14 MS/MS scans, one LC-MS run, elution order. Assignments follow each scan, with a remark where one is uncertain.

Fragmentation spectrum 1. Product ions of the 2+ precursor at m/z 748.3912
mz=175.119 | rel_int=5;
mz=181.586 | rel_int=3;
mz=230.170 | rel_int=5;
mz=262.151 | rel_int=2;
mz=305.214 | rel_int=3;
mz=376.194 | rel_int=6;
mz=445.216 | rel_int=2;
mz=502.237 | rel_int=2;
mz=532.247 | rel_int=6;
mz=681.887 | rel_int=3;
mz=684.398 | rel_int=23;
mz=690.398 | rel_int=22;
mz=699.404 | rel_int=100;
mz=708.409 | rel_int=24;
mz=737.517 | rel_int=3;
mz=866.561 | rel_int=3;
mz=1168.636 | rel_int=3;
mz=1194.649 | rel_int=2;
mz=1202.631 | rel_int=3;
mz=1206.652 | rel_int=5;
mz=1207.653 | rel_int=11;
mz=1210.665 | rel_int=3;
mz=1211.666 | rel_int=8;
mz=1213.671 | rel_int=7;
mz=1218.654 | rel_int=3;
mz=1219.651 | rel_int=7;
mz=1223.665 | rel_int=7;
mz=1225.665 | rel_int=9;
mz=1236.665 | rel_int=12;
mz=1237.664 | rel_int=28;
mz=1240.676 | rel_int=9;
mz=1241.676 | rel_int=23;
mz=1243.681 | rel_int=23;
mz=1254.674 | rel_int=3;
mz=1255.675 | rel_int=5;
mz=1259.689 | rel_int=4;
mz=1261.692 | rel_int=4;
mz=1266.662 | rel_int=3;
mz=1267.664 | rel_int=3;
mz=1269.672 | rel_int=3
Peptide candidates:
  (tmtpro)-K(tmtpro)ESS(ph)NSR: highly likely
  (tmtpro)-K(tmtpro)ES(ph)SNSR: less likely
Localization is not certain.
PTMs: a TMTpro tag on the N-terminus, a TMTpro tag on K1 and phosphorylation on S4
Explained intensity: 33%
Backbone bonds with an ion: 5 of 6
Annotated peaks (best match): 175.119 -> y(1); 262.151 -> y(2); 376.194 -> y(3); 737.517 -> b(1); 866.561 -> b(2); 445.216 -> y(4)-H3PO4; 532.247 -> y(5)-H3PO4; 699.404 -> precursor-H3PO4++; 305.214 -> tag ion

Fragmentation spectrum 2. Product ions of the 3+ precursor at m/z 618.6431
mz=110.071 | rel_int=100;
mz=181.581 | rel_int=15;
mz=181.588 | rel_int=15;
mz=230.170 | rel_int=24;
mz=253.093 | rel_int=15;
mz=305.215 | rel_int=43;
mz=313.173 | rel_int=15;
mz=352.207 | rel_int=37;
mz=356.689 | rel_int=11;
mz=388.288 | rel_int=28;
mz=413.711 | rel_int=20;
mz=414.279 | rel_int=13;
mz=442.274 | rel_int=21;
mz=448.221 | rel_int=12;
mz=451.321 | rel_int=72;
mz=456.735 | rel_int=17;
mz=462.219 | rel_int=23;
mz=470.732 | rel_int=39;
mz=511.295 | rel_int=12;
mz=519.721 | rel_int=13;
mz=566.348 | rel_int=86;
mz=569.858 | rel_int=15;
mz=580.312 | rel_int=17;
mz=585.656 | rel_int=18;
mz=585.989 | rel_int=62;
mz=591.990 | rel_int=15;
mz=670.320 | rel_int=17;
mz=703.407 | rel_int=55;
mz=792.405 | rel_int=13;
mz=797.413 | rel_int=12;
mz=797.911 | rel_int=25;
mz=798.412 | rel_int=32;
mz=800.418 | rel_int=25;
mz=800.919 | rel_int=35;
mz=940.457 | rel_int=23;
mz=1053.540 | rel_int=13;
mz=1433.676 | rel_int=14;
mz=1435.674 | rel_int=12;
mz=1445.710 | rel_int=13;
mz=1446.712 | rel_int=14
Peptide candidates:
  (tmtpro)-HS(ph)NSNNLHDK(tmtpro): highly likely
  (tmtpro)-HSNS(ph)NNLHDK(tmtpro): less likely
Localization is not certain.
PTMs: a TMTpro tag on the N-terminus, phosphorylation on S2 and a TMTpro tag on K10
Explained intensity: 61%
Backbone bonds with an ion: 5 of 9
Annotated peaks (best match): 451.321 -> y(1); 566.348 -> y(2); 703.407 -> y(3); 352.207 -> y(3)++; 442.274 -> b(1); 519.721 -> b(6)++; 511.295 -> b(2)-H3PO4; 313.173 -> b(3)-H3PO4++; 356.689 -> b(4)-H3PO4++; 413.711 -> b(5)-H3PO4++; 940.457 -> b(6)-H3PO4; 470.732 -> b(6)-H3PO4++; 1053.540 -> b(7)-H3PO4; 414.279 -> a(1); 585.989 -> precursor-H3PO4+++; 253.093 -> int. HD; 110.071 -> immonium H; 305.215 -> tag ion

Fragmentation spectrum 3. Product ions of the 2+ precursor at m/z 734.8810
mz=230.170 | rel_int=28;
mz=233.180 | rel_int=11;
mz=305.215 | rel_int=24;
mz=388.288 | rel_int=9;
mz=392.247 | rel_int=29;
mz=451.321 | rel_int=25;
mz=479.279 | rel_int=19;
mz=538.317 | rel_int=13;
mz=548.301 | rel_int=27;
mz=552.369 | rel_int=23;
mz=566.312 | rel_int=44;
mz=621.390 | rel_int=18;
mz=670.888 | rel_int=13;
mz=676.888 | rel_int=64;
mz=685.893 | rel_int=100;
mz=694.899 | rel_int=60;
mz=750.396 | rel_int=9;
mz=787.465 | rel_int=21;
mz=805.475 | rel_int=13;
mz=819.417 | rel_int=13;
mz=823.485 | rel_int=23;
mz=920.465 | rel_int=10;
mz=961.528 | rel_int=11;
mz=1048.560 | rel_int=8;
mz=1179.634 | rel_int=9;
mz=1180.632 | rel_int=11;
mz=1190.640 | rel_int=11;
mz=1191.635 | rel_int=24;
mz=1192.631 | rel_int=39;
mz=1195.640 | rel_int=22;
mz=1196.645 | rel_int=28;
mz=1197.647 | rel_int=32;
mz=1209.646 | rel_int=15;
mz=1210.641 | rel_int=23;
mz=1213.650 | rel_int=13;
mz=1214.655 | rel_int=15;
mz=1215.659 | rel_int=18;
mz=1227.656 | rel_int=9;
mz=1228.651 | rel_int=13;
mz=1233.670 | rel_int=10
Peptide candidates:
  (tmtpro)-SSSPSS(ph)TK(tmtpro): highly likely
PTMs: a TMTpro tag on the N-terminus, phosphorylation on S6 and a TMTpro tag on K8
Explained intensity: 40%
Backbone bonds with an ion: 6 of 7
Annotated peaks: 451.321 -> y(1); 552.369 -> y(2); 392.247 -> b(1); 479.279 -> b(2); 566.312 -> b(3); 750.396 -> b(5); 621.390 -> y(3)-H3PO4; 805.475 -> y(5)-H3PO4; 548.301 -> b(3)-H2O; 819.417 -> b(6)-H3PO4; 920.465 -> b(7)-H3PO4; 538.317 -> a(3); 685.893 -> precursor-H3PO4++; 305.215 -> tag ion

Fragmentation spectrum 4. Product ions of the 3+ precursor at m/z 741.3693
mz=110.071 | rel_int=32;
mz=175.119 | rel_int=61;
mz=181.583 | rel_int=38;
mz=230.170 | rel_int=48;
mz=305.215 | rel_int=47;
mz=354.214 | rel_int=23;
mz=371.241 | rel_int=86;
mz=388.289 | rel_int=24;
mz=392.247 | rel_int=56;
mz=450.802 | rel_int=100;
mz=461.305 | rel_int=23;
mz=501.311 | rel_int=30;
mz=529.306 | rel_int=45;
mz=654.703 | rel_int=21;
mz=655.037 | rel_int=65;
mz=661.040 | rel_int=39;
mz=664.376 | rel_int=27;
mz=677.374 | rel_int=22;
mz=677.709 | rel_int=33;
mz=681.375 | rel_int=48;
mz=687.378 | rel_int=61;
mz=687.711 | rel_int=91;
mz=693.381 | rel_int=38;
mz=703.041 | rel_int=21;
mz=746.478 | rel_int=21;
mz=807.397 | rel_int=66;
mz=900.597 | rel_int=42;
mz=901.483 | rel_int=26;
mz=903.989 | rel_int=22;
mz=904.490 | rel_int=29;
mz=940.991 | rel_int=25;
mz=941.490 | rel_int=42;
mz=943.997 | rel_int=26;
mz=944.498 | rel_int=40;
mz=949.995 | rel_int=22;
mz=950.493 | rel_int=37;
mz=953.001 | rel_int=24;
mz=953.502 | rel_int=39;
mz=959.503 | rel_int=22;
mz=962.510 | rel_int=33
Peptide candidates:
  (tmtpro)-SHYDM(ox)NSS(ph)PK(tmtpro)PVR: highly likely
  (tmtpro)-SHYDM(ox)NS(ph)SPK(tmtpro)PVR: less likely
Localization is not certain.
PTMs: a TMTpro tag on the N-terminus, oxidation on M5, phosphorylation on S8 and a TMTpro tag on K10
Explained intensity: 39%
Backbone bonds with an ion: 6 of 12
Annotated peaks (best match): 175.119 -> y(1); 371.241 -> y(3); 900.597 -> y(5); 450.802 -> y(5)++; 392.247 -> b(1); 529.306 -> b(2); 807.397 -> b(4); 354.214 -> y(3)-NH3; 501.311 -> a(2); 664.376 -> a(3); 110.071 -> immonium H; 305.215 -> tag ion

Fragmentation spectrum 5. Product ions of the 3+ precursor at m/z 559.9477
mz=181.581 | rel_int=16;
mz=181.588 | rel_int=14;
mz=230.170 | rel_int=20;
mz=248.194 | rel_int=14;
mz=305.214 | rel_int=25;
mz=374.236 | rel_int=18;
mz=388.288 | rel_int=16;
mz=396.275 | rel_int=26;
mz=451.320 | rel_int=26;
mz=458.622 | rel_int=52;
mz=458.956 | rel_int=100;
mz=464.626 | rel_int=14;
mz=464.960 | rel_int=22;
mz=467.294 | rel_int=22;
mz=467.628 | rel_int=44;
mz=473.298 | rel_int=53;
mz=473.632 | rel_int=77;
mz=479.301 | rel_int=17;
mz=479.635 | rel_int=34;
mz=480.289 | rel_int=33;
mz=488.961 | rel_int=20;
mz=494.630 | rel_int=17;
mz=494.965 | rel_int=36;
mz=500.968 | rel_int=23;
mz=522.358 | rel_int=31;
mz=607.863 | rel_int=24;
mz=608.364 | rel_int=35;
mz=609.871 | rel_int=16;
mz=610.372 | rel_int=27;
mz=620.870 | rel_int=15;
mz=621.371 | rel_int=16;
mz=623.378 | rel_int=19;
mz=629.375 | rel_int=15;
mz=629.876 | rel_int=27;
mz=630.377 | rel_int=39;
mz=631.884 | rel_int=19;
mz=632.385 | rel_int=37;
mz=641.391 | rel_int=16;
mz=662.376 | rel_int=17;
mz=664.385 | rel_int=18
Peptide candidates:
  (tmtpro)-S(ph)M(ox)TS(ph)LRAK(tmtpro): about even
  (tmtpro)-S(ph)M(ox)T(ph)SLRAK(tmtpro): less likely
Localization is not certain.
Annotated peaks (best match): 451.320 -> y(1); 522.358 -> y(2); 396.275 -> y(4)++; 305.214 -> tag ion

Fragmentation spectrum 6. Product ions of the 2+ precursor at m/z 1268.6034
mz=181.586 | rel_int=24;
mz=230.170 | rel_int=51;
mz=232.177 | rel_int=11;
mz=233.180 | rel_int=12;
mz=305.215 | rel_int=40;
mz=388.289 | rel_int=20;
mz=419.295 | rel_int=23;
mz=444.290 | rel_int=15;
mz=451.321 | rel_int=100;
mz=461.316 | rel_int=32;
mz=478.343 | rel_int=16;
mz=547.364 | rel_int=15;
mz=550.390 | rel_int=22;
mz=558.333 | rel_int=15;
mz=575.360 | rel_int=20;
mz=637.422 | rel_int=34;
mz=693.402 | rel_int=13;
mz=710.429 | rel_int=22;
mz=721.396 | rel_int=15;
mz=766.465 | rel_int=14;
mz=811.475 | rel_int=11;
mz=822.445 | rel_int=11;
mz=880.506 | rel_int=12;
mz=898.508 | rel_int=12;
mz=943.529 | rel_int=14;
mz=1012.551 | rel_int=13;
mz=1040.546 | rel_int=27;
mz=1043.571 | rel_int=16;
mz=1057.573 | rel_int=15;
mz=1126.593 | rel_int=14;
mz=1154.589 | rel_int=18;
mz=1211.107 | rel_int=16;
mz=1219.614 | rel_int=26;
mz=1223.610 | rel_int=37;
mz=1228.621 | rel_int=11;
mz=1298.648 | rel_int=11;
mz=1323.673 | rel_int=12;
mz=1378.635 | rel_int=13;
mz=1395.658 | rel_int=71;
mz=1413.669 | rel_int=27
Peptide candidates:
  (tmtpro)-RNYTSNNS(ph)GDYNESVK(tmtpro): highly likely
PTMs: a TMTpro tag on the N-terminus, phosphorylation on S8 and a TMTpro tag on K16
Explained intensity: 64%
Backbone bonds with an ion: 10 of 15
Annotated peaks: 451.321 -> y(1); 550.390 -> y(2); 637.422 -> y(3); 766.465 -> y(4); 880.506 -> y(5); 1043.571 -> y(6); 461.316 -> b(1); 575.360 -> b(2); 1040.546 -> b(6); 1154.589 -> b(7); 558.333 -> b(2)-NH3; 721.396 -> b(3)-NH3; 822.445 -> b(4)-NH3; 1223.610 -> b(8)-H3PO4; 1395.658 -> b(10)-H3PO4; 547.364 -> a(2); 710.429 -> a(3); 1012.551 -> a(6); 1126.593 -> a(7); 1219.614 -> precursor-H3PO4++; 305.215 -> tag ion

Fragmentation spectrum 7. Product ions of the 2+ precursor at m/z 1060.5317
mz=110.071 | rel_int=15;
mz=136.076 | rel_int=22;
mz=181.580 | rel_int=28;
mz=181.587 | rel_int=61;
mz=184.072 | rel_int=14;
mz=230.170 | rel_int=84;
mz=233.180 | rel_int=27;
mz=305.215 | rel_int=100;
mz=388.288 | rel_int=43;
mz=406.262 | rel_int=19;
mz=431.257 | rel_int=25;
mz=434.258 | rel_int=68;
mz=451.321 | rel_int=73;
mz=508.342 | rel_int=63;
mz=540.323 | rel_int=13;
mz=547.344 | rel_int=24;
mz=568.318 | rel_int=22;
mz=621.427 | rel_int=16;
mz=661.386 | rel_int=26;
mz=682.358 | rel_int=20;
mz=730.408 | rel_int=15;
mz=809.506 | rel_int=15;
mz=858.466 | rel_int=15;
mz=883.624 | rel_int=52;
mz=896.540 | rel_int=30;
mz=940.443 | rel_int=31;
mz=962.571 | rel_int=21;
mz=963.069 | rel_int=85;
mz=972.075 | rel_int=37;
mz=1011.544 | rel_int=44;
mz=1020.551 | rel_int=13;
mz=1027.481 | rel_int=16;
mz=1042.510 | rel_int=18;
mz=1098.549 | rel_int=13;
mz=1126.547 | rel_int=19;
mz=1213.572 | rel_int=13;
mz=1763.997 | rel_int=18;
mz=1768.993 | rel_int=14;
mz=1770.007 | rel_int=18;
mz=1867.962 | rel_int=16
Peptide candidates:
  (tmtpro)-GS(ph)HNEESVSSTLGK(tmtpro): almost certain
PTMs: a TMTpro tag on the N-terminus, phosphorylation on S2 and a TMTpro tag on K14
Explained intensity: 40%
Backbone bonds with an ion: 5 of 13
Annotated peaks: 451.321 -> y(1); 508.342 -> y(2); 621.427 -> y(3); 809.506 -> y(5); 896.540 -> y(6); 431.257 -> b(2)-H3PO4; 568.318 -> b(3)-H3PO4; 682.358 -> b(4)-H3PO4; 940.443 -> b(6)-H3PO4; 1027.481 -> b(7)-H3PO4; 1126.547 -> b(8)-H3PO4; 1213.572 -> b(9)-H3PO4; 1011.544 -> precursor-H3PO4++; 110.071 -> immonium H; 305.215 -> tag ion

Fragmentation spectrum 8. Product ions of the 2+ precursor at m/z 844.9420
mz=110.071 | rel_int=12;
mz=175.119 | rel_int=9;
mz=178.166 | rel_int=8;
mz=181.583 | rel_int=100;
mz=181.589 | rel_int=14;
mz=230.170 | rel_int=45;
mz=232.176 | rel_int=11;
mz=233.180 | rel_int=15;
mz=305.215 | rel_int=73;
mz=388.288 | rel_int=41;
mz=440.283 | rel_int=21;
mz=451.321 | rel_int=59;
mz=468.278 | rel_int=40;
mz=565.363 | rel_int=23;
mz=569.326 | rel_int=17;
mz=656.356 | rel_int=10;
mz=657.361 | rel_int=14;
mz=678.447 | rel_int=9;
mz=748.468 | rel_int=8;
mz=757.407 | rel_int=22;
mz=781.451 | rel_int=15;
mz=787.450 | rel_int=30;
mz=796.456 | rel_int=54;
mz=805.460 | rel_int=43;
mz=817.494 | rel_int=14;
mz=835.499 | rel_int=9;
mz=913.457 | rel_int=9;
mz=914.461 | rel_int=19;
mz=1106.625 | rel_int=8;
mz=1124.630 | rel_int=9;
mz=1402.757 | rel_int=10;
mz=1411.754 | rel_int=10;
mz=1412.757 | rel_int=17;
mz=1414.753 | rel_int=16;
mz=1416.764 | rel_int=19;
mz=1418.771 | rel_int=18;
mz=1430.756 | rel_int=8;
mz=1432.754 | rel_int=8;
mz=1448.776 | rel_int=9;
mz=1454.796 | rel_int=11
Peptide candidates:
  (tmtpro)-YTSTSS(ph)LNK(tmtpro): about even
  (tmtpro)-YTSTS(ph)SLNK(tmtpro): less likely
Localization is not certain.
Annotated peaks (best match): 451.321 -> y(1); 565.363 -> y(2); 678.447 -> y(3); 468.278 -> b(1); 569.326 -> b(2); 656.356 -> b(3); 757.407 -> b(4); 914.461 -> y(5)-H2O; 913.457 -> b(6)-H3PO4; 440.283 -> a(1); 305.215 -> tag ion

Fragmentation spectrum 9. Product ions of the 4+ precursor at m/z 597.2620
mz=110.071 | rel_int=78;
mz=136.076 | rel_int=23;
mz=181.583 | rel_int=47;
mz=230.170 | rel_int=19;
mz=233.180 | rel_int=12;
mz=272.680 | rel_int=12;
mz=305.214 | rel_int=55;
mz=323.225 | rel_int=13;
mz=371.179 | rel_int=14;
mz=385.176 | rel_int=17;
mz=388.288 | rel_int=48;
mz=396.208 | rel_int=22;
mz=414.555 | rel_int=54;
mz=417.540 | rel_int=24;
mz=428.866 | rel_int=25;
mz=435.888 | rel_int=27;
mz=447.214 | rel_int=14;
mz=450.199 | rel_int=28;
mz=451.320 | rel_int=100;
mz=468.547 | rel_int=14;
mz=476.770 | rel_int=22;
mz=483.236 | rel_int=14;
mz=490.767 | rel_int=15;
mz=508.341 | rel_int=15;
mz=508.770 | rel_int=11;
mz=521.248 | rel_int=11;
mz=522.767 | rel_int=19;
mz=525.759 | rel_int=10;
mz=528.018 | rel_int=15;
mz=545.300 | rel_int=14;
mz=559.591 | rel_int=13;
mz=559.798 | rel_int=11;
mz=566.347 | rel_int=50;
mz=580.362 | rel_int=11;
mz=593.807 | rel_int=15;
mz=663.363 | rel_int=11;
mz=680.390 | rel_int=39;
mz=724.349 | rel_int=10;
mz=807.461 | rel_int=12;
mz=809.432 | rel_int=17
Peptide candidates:
  (tmtpro)-M(ox)RYS(ph)GFHS(ph)MENDK(tmtpro): more likely than not
  (tmtpro)-M(ox)RY(ph)SGFHS(ph)MENDK(tmtpro): less likely
Localization is not certain.
Annotated peaks (best match): 451.320 -> y(1); 566.347 -> y(2); 680.390 -> y(3); 809.432 -> y(4); 663.363 -> y(3)-NH3; 396.208 -> y(4)-H2O++; 522.767 -> b(6)-H3PO4++; 580.362 -> a(2); 110.071 -> immonium H; 136.076 -> immonium Y; 305.214 -> tag ion

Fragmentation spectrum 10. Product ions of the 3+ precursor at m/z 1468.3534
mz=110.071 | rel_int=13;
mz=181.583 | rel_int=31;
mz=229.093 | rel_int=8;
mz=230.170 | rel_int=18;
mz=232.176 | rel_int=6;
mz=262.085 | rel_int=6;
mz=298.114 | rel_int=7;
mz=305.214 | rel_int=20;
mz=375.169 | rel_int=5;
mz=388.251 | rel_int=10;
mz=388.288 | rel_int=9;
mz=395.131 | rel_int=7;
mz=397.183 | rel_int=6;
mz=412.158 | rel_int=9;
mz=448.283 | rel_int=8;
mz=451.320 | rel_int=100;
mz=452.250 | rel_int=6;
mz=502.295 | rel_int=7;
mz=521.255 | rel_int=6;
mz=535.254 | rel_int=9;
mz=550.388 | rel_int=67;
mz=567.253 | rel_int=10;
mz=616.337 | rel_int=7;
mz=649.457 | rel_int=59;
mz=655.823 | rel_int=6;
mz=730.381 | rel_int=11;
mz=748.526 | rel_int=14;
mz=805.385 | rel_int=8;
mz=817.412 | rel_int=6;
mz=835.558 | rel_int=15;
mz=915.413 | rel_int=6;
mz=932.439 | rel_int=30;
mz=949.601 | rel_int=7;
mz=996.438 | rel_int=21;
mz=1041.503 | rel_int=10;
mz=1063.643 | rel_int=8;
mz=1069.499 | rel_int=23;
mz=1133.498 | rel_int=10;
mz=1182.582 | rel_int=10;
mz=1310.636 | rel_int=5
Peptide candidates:
  (tmtpro)-M(ox)NNNSDHLQQNGVM(ox)NLNS(ph)NNVENNNNNNSVVVK(tmtpro): highly likely
PTMs: a TMTpro tag on the N-terminus, oxidation on M1, oxidation on M14, phosphorylation on S18 and a TMTpro tag on K33
Explained intensity: 76%
Backbone bonds with an ion: 10 of 32
Annotated peaks: 451.320 -> y(1); 550.388 -> y(2); 649.457 -> y(3); 748.526 -> y(4); 835.558 -> y(5); 949.601 -> y(6); 1063.643 -> y(7); 452.250 -> b(1); 996.438 -> b(6); 1133.498 -> b(7); 567.253 -> b(7)++; 502.295 -> b(2)-CH4SO; 616.337 -> b(3)-CH4SO; 730.381 -> b(4)-CH4SO; 817.412 -> b(5)-CH4SO; 932.439 -> b(6)-CH4SO; 1069.499 -> b(7)-CH4SO; 1182.582 -> b(8)-CH4SO; 1310.636 -> b(9)-CH4SO; 229.093 -> int. NN; 262.085 -> int. M(ox)N; 375.169 -> int. M(ox)NL; 395.131 -> int. LNS(ph); 110.071 -> immonium H; 305.214 -> tag ion

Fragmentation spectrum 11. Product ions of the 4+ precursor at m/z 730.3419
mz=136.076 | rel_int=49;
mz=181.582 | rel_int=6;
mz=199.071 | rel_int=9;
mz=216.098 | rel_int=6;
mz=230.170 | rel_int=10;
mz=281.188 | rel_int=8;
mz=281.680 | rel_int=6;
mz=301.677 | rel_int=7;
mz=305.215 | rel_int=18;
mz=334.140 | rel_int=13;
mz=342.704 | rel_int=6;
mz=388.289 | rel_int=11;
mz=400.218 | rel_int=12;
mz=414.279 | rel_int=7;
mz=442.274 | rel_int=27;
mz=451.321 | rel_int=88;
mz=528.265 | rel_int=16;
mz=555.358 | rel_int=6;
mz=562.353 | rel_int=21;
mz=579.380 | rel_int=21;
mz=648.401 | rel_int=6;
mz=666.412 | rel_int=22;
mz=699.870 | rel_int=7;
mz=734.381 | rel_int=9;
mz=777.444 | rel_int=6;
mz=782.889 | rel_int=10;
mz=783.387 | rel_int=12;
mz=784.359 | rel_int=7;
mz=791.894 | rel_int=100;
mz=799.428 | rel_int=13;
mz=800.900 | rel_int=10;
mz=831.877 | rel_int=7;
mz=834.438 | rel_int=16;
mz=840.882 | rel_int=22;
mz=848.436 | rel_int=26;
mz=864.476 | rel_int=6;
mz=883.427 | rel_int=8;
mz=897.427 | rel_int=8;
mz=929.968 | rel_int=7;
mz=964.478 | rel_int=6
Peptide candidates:
  (tmtpro)-HLEDLERSNS(ph)DIYS(ph)ESQK(tmtpro): more likely than not
  (tmtpro)-HLEDLERSNS(ph)DIYSES(ph)QK(tmtpro): less likely
  (tmtpro)-HLEDLERS(ph)NSDIYS(ph)ESQK(tmtpro): less likely
Localization is not certain.
Annotated peaks (best match): 451.321 -> y(1); 579.380 -> y(2); 666.412 -> y(3); 442.274 -> b(1); 555.358 -> b(2); 342.704 -> b(3)++; 799.428 -> b(4); 400.218 -> b(4)++; 699.870 -> b(9)++; 840.882 -> b(11)++; 897.427 -> b(12)++; 562.353 -> y(2)-NH3; 281.680 -> y(2)-NH3++; 648.401 -> y(3)-H2O; 777.444 -> y(4)-H2O; 864.476 -> y(5)-H3PO4; 734.381 -> b(10)-H3PO4++; 791.894 -> b(11)-H3PO4++; 831.877 -> b(11)-H2O++; 848.436 -> b(12)-H3PO4++; 929.968 -> b(13)-H3PO4++; 414.279 -> a(1); 216.098 -> int. SQ; 136.076 -> immonium Y; 305.215 -> tag ion

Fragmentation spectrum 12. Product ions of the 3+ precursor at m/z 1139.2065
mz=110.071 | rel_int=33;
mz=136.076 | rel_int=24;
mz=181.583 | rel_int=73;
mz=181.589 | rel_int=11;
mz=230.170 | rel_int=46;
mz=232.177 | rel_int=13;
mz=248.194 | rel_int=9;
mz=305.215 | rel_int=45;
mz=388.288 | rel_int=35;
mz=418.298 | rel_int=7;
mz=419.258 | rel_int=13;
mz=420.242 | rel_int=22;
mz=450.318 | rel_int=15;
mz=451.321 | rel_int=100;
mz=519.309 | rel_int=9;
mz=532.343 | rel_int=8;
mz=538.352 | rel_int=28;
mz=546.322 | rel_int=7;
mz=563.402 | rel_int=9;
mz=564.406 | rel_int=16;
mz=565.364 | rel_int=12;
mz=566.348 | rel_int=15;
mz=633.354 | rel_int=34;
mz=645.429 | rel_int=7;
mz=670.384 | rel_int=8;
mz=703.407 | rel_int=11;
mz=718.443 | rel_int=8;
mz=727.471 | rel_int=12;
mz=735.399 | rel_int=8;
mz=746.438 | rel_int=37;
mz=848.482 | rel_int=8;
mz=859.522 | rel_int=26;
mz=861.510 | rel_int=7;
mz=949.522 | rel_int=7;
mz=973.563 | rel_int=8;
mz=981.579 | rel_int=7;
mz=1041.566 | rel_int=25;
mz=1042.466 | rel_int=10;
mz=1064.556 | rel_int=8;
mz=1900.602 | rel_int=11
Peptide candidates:
  (tmtpro)-DVNLINSS(ph)DINLEDNNEDISNHDK(tmtpro): less likely
  (tmtpro)-DVNLINS(ph)SDINLEDNNEDISNHDK(tmtpro): less likely
  (tmtpro)-DVNLINSSDINLEDNNEDIS(ph)NHDK(tmtpro): less likely
Localization is not certain.
Annotated peaks (best match): 451.321 -> y(1); 566.348 -> y(2); 703.407 -> y(3); 420.242 -> b(1); 519.309 -> b(2); 633.354 -> b(3); 746.438 -> b(4); 859.522 -> b(5); 973.563 -> b(6); 718.443 -> a(4); 110.071 -> immonium H; 305.215 -> tag ion

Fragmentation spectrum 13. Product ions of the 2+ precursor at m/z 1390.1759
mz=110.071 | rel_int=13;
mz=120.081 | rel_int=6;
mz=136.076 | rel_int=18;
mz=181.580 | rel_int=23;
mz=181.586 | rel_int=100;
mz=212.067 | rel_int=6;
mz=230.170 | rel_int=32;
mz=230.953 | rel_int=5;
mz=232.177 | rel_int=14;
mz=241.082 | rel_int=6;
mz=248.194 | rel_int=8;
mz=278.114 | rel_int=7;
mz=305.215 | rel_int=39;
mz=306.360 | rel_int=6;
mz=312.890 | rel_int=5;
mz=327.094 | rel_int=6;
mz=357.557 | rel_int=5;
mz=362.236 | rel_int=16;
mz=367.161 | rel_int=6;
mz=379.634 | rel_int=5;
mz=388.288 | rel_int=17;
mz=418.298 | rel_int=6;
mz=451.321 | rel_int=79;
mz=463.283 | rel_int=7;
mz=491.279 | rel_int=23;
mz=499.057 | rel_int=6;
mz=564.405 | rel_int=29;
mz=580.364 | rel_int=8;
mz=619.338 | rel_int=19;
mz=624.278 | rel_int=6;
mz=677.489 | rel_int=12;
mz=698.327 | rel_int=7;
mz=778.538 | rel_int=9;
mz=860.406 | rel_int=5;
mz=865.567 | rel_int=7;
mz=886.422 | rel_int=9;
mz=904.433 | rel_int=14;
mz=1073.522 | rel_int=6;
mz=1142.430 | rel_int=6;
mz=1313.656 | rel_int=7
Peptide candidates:
  (tmtpro)-GEQTS(ph)DVNT(ph)LYNQSTILK(tmtpro): less likely
  (tmtpro)-GEQTS(ph)DVNTLY(ph)NQSTILK(tmtpro): less likely
  (tmtpro)-GEQT(ph)SDVNT(ph)LYNQSTILK(tmtpro): less likely
  (tmtpro)-GEQT(ph)SDVNTLY(ph)NQSTILK(tmtpro): less likely
Localization is not certain.
Annotated peaks (best match): 451.321 -> y(1); 564.405 -> y(2); 677.489 -> y(3); 778.538 -> y(4); 865.567 -> y(5); 362.236 -> b(1); 491.279 -> b(2); 619.338 -> b(3); 904.433 -> b(6)-H3PO4; 463.283 -> a(2); 136.076 -> immonium Y; 305.215 -> tag ion

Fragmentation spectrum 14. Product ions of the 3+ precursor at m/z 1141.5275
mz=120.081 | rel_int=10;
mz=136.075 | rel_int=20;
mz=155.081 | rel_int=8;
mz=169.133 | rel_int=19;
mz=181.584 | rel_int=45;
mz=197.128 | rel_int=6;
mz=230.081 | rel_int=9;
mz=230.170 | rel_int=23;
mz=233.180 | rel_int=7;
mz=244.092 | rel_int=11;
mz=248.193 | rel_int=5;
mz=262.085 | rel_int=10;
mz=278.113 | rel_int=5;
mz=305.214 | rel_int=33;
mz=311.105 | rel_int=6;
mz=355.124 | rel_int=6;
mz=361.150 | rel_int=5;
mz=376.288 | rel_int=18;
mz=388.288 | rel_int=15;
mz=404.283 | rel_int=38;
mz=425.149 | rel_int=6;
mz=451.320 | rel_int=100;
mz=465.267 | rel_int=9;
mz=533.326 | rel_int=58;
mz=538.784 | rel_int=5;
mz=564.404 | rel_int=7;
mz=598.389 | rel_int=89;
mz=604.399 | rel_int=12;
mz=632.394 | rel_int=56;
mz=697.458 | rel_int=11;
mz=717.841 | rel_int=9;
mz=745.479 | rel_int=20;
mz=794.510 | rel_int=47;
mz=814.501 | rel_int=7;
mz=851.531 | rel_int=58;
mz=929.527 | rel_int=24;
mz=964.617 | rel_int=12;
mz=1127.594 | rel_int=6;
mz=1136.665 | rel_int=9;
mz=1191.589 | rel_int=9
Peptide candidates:
  (tmtpro)-VEVLS(ph)DM(ox)DNEENYM(ox)NSGDLGPVFK(tmtpro): almost certain
PTMs: a TMTpro tag on the N-terminus, phosphorylation on S5, oxidation on M7, oxidation on M14 and a TMTpro tag on K24
Explained intensity: 82%
Backbone bonds with an ion: 11 of 23
Annotated peaks: 451.320 -> y(1); 598.389 -> y(2); 697.458 -> y(3); 794.510 -> y(4); 851.531 -> y(5); 964.617 -> y(6); 1136.665 -> y(8); 404.283 -> b(1); 533.326 -> b(2); 632.394 -> b(3); 745.479 -> b(4); 814.501 -> b(5)-H3PO4; 929.527 -> b(6)-H3PO4; 1191.589 -> b(8)-H3PO4; 376.288 -> a(1); 604.399 -> a(3); 155.081 -> int. GP; 169.133 -> int. PV-CO; 197.128 -> int. PV; 244.092 -> int. NE; 262.085 -> int. M(ox)N; 278.113 -> int. NY; 311.105 -> int. YM(ox); 425.149 -> int. NYM(ox); 120.081 -> immonium F; 136.075 -> immonium Y; 305.214 -> tag ion

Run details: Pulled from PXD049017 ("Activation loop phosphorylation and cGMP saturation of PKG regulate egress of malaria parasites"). Sample from Plasmodium falciparum 3D7. Peptides were generated by digestion with trypsin. The instrument in this experiment was Orbitrap Eclipse; ions were fragmented by HCD.